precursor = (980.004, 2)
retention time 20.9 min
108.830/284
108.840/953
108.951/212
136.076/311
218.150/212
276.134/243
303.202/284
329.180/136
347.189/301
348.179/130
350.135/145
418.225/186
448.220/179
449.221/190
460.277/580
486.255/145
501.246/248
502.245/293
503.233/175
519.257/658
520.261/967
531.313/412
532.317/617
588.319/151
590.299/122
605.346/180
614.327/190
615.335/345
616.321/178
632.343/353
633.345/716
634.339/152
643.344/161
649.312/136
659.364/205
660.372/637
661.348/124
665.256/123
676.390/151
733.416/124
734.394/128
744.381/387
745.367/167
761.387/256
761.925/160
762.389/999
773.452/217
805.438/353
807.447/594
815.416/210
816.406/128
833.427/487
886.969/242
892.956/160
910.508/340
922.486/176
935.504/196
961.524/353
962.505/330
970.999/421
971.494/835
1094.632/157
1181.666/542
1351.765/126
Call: DAYSGNGISLAHINKDGVK
How sure: 99%
Mods: none; Formula: C84H135N25O29; Theoretical neutral mass: 1957.9858 Da; Share of listed intensity explained: 34%; Backbone bonds with an ion: 14 of 18; Source protein: Proteasome subunit beta (psmB, Q6LZD4); Residues: 183-201; Protein's organism: Methanococcus maripaludis; Residues whose order the peaks leave open: L10-A11, N14-K15, G17-K19
Peaks accounted for:
- 303.20: y3
- 418.23: y4
- 660.37: y6
- 773.45: y7
- 910.51: y8
- 1094.63: y10
- 1181.67: y11
- 1351.77: y13
- 676.39: y13(2+)
- 733.42: y14(2+)
- 761.93: y15(2+)
- 805.44: y16(2+)
- 886.97: y17(2+)
- 922.49: y18(2+)
- 350.14: b3
- 665.26: b7
- 643.34: y6-17
- 762.39: b15-18(2+)
- 971.00: precursor-18(2+)
- 971.49: precursor-17(2+)
- 136.08: immonium Y

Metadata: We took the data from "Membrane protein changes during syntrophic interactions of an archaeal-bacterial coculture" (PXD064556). Species in the dataset: Nitratidesulfovibrio vulgaris str. Hildenborough and Methanococcus maripaludis S2. Sample conditions: treatment: monoculture; material: whole cells; medium: CCMA medium, anaerobic, 37 °C; time: stationary phase. Digestion: trypsin. Instrument: Orbitrap Exploris 480 (fragmentation by HCD).